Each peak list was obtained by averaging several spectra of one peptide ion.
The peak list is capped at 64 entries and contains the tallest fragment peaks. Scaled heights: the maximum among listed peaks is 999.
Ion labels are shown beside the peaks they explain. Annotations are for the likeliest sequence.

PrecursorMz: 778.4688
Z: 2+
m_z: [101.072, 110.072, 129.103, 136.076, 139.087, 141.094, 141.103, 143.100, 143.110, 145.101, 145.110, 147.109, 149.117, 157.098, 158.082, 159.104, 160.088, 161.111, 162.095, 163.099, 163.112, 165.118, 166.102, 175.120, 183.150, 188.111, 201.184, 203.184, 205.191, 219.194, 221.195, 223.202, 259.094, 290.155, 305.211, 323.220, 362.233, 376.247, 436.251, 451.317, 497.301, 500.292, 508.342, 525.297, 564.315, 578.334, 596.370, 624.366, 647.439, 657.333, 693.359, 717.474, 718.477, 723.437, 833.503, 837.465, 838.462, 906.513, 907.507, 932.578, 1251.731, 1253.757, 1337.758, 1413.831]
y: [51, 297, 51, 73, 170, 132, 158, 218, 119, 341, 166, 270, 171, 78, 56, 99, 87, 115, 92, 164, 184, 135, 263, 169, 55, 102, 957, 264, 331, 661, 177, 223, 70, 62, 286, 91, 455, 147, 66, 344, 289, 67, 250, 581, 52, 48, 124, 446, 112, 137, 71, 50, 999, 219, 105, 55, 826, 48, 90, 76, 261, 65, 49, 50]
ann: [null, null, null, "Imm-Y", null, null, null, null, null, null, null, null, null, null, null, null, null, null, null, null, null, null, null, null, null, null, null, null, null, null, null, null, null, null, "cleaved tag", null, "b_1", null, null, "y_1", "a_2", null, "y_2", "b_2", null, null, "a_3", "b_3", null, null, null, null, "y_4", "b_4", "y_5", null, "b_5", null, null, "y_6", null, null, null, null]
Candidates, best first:
  [iTRAQ8plex]-GYVVDPLGK[iTRAQ8plex] (prob. 99%)
PTMs: an iTRAQ 8-plex tag on the N-terminus and an iTRAQ 8-plex tag on K9 | Monoisotopic mass: 1554.9231 Da | Matched intensity: 39% | Order taken from the database: P6-L7

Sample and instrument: Taxonomy: Escherichia coli. MS2 fragmentation method: HCD.